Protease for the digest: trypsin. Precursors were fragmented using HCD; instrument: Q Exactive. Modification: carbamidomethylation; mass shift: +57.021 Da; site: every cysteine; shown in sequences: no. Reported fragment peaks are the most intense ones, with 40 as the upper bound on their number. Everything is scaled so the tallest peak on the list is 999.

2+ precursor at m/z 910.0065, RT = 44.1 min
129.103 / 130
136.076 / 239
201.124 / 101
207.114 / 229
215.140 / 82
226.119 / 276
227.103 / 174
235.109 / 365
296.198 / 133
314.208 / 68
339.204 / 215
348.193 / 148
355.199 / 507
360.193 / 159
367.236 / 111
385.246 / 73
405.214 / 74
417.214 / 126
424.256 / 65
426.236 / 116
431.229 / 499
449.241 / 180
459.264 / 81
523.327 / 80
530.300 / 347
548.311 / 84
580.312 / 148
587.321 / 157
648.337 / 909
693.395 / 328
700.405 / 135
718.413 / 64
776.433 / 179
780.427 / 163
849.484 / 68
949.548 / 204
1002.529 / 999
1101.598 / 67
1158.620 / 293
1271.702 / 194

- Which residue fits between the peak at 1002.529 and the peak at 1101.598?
  A difference of 99.069 is observed; it matches valine (V), residue mass 99.068.

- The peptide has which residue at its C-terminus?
  The residue is phenylalanine (F).

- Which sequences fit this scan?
  AYLTVLGVPEKPQISGF
Certainty: confident, 99%

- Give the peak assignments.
  * 136.076 = Y immonium
* 201.124 = internal TV
* 207.114 = a_2
* 215.140 = internal LT
* 226.119 = internal PQ
* 227.103 = internal PE
* 235.109 = b_2
* 296.198 = internal LTV-18
* 314.208 = internal LTV
* 339.204 = internal PQI
* 348.193 = b_3
* 355.199 = internal PEK
* 367.236 = internal LGVP
* 405.214 = y_4-18
* 426.236 = internal PQIS
* 431.229 = b_4-18
* 449.241 = b_4
* 530.300 = b_5-18
* 548.311 = b_5
* 580.312 = internal PEKPQ
* 648.337 = y_6
* 693.395 = internal PEKPQI
* 700.405 = b_7-18
* 718.413 = b_7
* 776.433 = y_7
* 1002.529 = y_9
* 1101.598 = y_10
* 1158.620 = y_11
* 1271.702 = y_12

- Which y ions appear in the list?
  y6, y7, y9, y10, y11 and y12.

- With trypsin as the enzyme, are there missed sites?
  No, none.

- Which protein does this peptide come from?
  Cell adhesion molecule 2 (CADM2, Q8N3J6), residues 116 to 132.